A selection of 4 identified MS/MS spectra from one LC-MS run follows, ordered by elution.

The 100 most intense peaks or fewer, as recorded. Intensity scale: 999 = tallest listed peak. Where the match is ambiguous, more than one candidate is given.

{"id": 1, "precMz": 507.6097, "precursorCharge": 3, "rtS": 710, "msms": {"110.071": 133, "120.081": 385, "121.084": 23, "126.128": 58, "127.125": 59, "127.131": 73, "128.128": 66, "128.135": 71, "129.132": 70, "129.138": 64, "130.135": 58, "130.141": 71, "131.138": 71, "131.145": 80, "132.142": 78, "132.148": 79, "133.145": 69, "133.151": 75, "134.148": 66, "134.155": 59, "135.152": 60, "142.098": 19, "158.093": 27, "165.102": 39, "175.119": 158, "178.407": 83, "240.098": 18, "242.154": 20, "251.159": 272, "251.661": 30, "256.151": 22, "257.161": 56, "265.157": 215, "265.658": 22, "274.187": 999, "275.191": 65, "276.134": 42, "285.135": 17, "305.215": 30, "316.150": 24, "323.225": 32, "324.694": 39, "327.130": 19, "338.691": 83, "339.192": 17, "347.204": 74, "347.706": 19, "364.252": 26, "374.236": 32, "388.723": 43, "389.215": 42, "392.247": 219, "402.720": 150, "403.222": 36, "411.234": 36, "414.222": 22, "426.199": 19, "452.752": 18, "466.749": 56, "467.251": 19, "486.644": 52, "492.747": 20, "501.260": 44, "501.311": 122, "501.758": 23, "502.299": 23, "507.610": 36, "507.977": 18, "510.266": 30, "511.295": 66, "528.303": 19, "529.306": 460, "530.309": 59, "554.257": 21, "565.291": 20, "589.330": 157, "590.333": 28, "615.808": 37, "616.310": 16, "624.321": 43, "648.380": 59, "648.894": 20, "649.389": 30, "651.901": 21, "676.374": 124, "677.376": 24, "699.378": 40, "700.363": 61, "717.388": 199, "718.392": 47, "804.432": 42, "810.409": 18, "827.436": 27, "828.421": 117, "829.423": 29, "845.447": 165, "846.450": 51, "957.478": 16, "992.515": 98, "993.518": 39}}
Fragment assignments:
  110.07 imm(H)
  120.08 imm(F)
  121.08 imm(F) 13C
  126.13 tag reporter
  127.13 tag reporter
  127.13 tag reporter
  128.13 tag reporter
  128.14 tag reporter
  129.13 tag reporter
  129.14 tag reporter
  130.14 tag reporter
  130.14 tag reporter
  131.14 tag reporter
  131.15 tag reporter
  132.14 tag reporter
  132.15 tag reporter
  133.15 tag reporter
  133.15 tag reporter
  134.15 tag reporter
  134.16 tag reporter
  135.15 tag reporter
  158.09 y1-NH3
  175.12 y1
  256.15 b2-H2O(2+)
  257.16 y2-NH3
  265.16 b2(2+)
  265.66 b2(2+) 13C
  274.19 y2
  275.19 y2 13C
  276.13 int. FQ
  285.14 int. HF
  305.22 tag ion
  316.15 int. SLD
  338.69 b3(2+)
  339.19 b3(2+) 13C
  364.25 a1
  389.22 y3
  392.25 b1
  402.72 b4(2+)
  403.22 b4(2+) 13C
  414.22 y7-H2O(2+)
  466.75 b5(2+)
  467.25 b5(2+) 13C
  501.26 b6-H2O(2+)
  501.31 a2
  501.76 b6-H2O(2+) 13C
  502.30 y4
  507.61 p(3+)
  510.27 b6(2+)
  511.30 b2-H2O
  529.31 b2
  530.31 b2 13C
  565.29 y9(2+)
  589.33 y5
  590.33 y5 13C
  615.81 b8-NH3(2+)
  616.31 b8-NH3(2+) 13C
  624.32 b8(2+)
  648.38 a3
  649.39 a3 13C
  676.37 b3
  677.38 b3 13C
  699.38 y6-H2O
  700.36 y6-NH3
  717.39 y6
  718.39 y6 13C
  804.43 b4
  827.44 y7-H2O
  828.42 y7-NH3
  829.42 y7-NH3 13C
  845.45 y7
  846.45 y7 13C
  992.52 y8
  993.52 y8 13C
Match: (tmtpro)-SHFQQSLDVR [0.99]

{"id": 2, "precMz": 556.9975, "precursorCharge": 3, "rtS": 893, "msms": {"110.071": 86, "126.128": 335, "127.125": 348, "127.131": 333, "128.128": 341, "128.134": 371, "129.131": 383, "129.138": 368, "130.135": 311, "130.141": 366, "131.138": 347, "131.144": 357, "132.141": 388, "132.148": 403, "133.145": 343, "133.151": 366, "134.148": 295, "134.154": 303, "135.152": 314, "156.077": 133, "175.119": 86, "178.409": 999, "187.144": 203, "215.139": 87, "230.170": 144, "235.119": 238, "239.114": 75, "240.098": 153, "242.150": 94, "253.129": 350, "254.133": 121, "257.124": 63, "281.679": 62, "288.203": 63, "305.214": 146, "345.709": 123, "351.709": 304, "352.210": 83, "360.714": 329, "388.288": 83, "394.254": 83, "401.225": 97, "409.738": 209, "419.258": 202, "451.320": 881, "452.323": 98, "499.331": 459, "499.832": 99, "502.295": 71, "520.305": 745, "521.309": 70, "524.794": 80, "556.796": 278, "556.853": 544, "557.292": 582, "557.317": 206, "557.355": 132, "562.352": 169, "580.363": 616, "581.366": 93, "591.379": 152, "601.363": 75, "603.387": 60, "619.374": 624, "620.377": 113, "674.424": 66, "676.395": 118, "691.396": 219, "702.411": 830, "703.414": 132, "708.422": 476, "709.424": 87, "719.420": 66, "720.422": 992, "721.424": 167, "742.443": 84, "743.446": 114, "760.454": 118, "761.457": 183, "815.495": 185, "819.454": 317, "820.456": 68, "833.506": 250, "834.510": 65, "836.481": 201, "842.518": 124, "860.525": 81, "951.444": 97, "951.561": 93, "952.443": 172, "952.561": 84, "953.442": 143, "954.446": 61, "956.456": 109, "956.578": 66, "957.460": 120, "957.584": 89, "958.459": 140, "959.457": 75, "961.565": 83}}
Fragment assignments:
  126.13 tag reporter
  127.13 tag reporter
  127.13 tag reporter
  128.13 tag reporter
  128.13 tag reporter
  129.13 tag reporter
  129.14 tag reporter
  130.14 tag reporter
  130.14 tag reporter
  131.14 tag reporter
  131.14 tag reporter
  132.14 tag reporter
  132.15 tag reporter
  133.15 tag reporter
  133.15 tag reporter
  134.15 tag reporter
  134.15 tag reporter
  135.15 tag reporter
  187.14 int. TI-CO
  215.14 int. TI
  242.15 int. IQ
  257.12 int. QQ
  281.68 y2-H2O(2+)
  305.21 tag ion
  345.71 y3-H2O(2+)
  409.74 y4-H2O(2+)
  419.26 b1
  451.32 y1
  452.32 y1 13C
  502.30 b2-H2O
  520.31 b2
  521.31 b2 13C
  562.35 y2-H2O
  580.36 y2
  581.37 y2 13C
  591.38 a3
  601.36 b3-H2O
  619.37 b3
  620.38 b3 13C
  691.40 y3-NH3
  702.41 b4-H2O
  703.41 b4-H2O 13C
  708.42 y3
  709.42 y3 13C
  720.42 b4
  721.42 b4 13C
  815.50 b5-H2O
  819.45 y4-NH3
  820.46 y4-NH3 13C
  833.51 b5
  834.51 b5 13C
  836.48 y4
  961.57 b6
Match: (tmtpro)-NTVTIQQEK(tmtpro) [0.99]

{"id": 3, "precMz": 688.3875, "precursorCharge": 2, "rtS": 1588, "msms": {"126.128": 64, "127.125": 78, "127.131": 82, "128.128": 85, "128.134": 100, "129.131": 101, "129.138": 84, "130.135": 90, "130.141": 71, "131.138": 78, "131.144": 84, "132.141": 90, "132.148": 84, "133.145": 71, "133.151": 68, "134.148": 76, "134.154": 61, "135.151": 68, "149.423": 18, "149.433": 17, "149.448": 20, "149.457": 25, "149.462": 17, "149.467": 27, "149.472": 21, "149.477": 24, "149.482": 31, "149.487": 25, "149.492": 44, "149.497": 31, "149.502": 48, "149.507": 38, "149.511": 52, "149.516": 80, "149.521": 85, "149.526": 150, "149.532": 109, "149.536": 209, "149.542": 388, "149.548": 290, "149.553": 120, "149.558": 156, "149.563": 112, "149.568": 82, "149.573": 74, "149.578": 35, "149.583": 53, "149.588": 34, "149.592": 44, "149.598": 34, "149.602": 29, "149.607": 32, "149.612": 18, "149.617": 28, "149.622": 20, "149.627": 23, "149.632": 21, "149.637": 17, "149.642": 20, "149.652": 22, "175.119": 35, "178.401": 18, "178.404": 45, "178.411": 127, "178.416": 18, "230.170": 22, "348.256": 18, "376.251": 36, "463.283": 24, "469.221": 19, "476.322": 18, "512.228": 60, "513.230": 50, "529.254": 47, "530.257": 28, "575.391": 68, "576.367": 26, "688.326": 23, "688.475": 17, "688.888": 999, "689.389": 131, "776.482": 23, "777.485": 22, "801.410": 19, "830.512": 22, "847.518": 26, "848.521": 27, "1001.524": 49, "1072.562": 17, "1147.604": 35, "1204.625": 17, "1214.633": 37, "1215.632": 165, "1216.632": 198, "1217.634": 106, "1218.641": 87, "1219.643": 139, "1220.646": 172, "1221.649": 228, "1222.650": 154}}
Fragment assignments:
  126.13 tag reporter
  127.13 tag reporter
  127.13 tag reporter
  128.13 tag reporter
  128.13 tag reporter
  129.13 tag reporter
  129.14 tag reporter
  130.14 tag reporter
  130.14 tag reporter
  131.14 tag reporter
  131.14 tag reporter
  132.14 tag reporter
  132.15 tag reporter
  133.15 tag reporter
  133.15 tag reporter
  134.15 tag reporter
  134.15 tag reporter
  135.15 tag reporter
  175.12 y1
  348.26 a1
  376.25 b1
  463.28 b2
  512.23 y4-NH3
  529.25 y4
  530.26 y4 13C
  576.37 b3
  776.48 b5
  777.49 b5 13C
  847.52 b6
  848.52 b6 13C
Match: (tmtpro)-ASLLSAPPC(cam)R [0.90]

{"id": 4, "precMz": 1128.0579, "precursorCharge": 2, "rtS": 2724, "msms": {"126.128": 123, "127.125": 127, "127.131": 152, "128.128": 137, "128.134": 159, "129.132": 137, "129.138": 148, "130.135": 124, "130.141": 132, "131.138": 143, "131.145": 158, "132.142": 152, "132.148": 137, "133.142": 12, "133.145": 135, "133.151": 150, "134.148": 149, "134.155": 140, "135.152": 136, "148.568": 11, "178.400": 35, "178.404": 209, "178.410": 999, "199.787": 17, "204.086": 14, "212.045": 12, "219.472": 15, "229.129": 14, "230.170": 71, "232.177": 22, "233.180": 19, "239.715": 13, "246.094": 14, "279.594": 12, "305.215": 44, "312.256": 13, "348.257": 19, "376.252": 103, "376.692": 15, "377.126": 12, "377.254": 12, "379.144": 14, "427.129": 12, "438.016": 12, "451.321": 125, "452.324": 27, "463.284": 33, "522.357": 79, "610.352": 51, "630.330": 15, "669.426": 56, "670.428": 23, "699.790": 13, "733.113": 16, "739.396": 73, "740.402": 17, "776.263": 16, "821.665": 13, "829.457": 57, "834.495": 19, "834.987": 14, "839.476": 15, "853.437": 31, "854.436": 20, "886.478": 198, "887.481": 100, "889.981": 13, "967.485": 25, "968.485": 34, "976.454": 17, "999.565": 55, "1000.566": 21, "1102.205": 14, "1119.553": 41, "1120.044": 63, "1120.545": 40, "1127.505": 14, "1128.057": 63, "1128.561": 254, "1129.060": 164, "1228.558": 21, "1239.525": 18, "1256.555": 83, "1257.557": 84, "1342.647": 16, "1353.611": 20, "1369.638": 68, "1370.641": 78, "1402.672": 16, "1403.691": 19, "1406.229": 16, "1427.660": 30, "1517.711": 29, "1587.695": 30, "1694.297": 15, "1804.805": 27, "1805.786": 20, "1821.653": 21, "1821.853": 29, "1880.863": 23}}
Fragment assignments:
  126.13 tag reporter
  127.13 tag reporter
  127.13 tag reporter
  128.13 tag reporter
  128.13 tag reporter
  129.13 tag reporter
  129.14 tag reporter
  130.14 tag reporter
  130.14 tag reporter
  131.14 tag reporter
  131.15 tag reporter
  132.14 tag reporter
  132.15 tag reporter
  133.14 tag reporter
  133.15 tag reporter
  133.15 tag reporter
  134.15 tag reporter
  134.16 tag reporter
  135.15 tag reporter
  305.22 tag ion
  348.26 a1
  376.25 b1
  377.25 b1 13C
  379.14 int. C(cam)FA
  451.32 y1
  452.32 y1 13C
  463.28 b2
  522.36 y2
  610.35 b3
  669.43 y3
  670.43 y3 13C
  739.40 b4
  740.40 b4 13C
  829.46 y4
  853.44 b5
  854.44 b5 13C
  886.48 y5
  887.48 y5 13C
  967.49 b6
  999.57 y6
  1000.57 y6 13C
  1119.55 p-NH3(2+)
  1128.06 p(2+)
  1228.56 a8
  1239.53 b8-NH3
  1256.56 b8
  1257.56 b8 13C
  1369.64 b9
  1370.64 b9 13C
  1402.67 y9
  1804.81 b13
Match: (tmtpro)-ASFENNC(cam)EIGC(cam)FAK(tmtpro) [0.99]

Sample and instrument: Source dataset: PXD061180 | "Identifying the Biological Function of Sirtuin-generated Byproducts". Sample organism: Homo sapiens. The sample: strain: HCT116; material: cell lysate; extract: soluble fraction after 48-58 °C heat gradient; multiplexed treatments: water control, O-acetyl-ADP-ribose, ADP-ribose, nicotinamide, NAD, AMP (1 mM each). Proteins were cut into peptides with trypsin. The mass spectrometer used was Orbitrap Fusion Lumos, with HCD as the fragmentation method.